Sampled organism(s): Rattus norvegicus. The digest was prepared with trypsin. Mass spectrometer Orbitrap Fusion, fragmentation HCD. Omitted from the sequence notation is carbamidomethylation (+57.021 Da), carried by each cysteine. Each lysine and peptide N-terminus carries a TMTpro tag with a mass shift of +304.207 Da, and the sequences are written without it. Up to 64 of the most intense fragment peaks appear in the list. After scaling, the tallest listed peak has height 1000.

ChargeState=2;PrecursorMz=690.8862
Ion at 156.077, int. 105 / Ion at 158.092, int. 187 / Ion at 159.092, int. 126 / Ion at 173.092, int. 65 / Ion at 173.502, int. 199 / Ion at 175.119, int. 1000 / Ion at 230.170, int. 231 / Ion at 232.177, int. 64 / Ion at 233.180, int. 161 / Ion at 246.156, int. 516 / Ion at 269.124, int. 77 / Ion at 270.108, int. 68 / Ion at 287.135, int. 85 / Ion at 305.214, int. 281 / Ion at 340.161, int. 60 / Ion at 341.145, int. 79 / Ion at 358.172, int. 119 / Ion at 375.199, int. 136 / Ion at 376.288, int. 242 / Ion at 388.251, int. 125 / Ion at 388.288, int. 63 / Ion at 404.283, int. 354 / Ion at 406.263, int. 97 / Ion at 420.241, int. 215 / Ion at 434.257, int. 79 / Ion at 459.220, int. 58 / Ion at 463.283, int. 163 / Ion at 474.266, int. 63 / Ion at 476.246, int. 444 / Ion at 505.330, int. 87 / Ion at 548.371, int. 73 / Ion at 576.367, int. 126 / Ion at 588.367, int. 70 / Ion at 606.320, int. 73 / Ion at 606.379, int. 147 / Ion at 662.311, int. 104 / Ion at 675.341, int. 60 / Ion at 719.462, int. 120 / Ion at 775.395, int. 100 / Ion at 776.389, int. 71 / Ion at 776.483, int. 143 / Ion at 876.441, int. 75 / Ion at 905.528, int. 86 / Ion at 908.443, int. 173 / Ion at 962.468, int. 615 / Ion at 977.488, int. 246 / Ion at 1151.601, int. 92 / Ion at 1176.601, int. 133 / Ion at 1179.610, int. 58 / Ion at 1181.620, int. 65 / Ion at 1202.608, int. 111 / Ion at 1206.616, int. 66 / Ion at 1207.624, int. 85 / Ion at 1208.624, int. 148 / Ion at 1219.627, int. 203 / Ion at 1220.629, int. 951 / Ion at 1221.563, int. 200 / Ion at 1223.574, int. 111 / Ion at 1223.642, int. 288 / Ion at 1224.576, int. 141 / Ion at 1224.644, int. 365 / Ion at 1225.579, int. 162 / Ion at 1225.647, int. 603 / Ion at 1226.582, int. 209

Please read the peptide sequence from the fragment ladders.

For precursor m/z 690.8862 and charge 2+: neutral mass 1379.758 Da.

y ions, from the C-terminus, starting at water plus a proton (19.018):
y1 175.119: +156.101 = R
y3 375.199: +200.080 = possibly A + E
y4 476.246: +101.047 = T
y 662.311: +186.065 = possibly W, or A + D, or E + G
y 775.395: +113.084 = L/I
y 876.441: +101.046 = T
y 977.488: +101.047 = T
End of the y ladder to MH+: 403.28 = V with the terminal +304.21

b ladder as read from the N-terminus, with a proton (1.007) as the base:
b1 404.283: +403.276 = V with the terminal +304.21
b2 505.330: +101.047 = T
b3 606.379: +101.049 = T
b4 719.462: +113.083 = L/I
b5 776.483: +57.021 = G
b6 905.528: +129.045 = E

That gives VTTLGET<200.080>R; these steps do not settle the rest. Read L as L or I.

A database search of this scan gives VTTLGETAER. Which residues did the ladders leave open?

The gap of 200.080 is AE, calculated 200.080.
Its calculated mass is 1379.758 Da, and the precursor gives 1379.758.

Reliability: 0.99
Assignments:
y1-NH3: 158.092
y1: 175.119
y2-NH3: 287.135
whole tag: 305.214
y3-NH3: 358.172
y3: 375.199
a1: 376.288
b1: 404.283
y4-NH3: 459.220
y4: 476.246
b2: 505.330
b3-H2O: 588.367
b3: 606.379
y6: 662.311
b4: 719.462
y7: 775.395
b5: 776.483
y8: 876.441
b6: 905.528
y9: 977.488